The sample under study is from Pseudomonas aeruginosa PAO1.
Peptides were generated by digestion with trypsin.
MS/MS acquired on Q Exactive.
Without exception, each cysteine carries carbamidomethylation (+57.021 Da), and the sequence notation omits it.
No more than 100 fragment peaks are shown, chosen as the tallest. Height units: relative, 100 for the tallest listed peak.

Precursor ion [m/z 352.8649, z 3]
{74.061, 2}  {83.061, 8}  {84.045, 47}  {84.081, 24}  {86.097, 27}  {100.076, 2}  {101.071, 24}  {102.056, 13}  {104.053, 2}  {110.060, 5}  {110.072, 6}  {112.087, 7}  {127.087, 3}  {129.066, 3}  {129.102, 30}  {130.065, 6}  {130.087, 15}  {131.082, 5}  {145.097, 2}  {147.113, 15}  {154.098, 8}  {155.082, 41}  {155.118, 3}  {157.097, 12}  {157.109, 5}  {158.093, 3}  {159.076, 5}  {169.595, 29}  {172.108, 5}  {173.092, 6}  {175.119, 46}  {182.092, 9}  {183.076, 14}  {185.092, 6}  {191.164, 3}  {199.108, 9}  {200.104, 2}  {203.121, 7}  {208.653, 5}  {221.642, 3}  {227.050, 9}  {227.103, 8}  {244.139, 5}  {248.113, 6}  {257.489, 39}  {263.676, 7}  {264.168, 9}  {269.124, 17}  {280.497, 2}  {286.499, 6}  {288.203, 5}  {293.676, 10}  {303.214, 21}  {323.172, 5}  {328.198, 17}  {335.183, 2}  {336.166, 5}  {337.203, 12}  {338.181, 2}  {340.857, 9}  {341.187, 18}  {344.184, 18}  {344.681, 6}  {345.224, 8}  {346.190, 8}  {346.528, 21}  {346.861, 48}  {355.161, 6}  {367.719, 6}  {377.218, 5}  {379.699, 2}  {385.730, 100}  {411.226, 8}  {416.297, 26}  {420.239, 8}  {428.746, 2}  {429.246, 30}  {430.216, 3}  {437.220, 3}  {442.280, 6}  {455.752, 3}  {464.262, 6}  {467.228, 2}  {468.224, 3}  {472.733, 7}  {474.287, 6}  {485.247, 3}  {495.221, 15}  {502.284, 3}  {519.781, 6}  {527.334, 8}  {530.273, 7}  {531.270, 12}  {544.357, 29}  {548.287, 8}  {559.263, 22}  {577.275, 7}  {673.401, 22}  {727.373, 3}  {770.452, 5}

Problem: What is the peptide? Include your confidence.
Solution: QASPEQIKR, almost certain, 99%

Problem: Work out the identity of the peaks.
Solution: 385.730 = y6++ | 346.861 = p-H2O+++ | 84.045 = E-H2O immonium | 175.119 = y1 | 257.489 = y6+++ | 429.246 = y7++ | 544.357 = y4 | 86.097 = L/I immonium | 416.297 = y3 | 101.071 = a1 | 84.081 = K-NH3 immonium | 673.401 = y5 | 303.214 = y2 | 328.198 = y5-H2O++ | 269.124 = b3-H2O | 495.221 = b5-H2O | 183.076 = b2-NH3 | 102.056 = E immonium | 337.203 = y5++ | 157.097 = internal-SP-CO | 182.092 = b2-H2O | 199.108 = internal-PE-CO | 264.168 = y4-NH3++ | 527.334 = y4-NH3 | 420.239 = y7-H2O++ | 227.103 = internal-PE | 112.087 = R-NH3 immonium | 185.092 = internal-SP | 355.161 = internal-PEQ | 286.499 = y7+++ | 172.108 = a2 | 770.452 = y6 | 377.218 = y6-NH3++ | 131.082 = internal-AS-CO | 159.076 = internal-AS | 208.653 = y3++ | 157.109 = y1-H2O | 158.093 = y1-NH3 | 200.104 = b2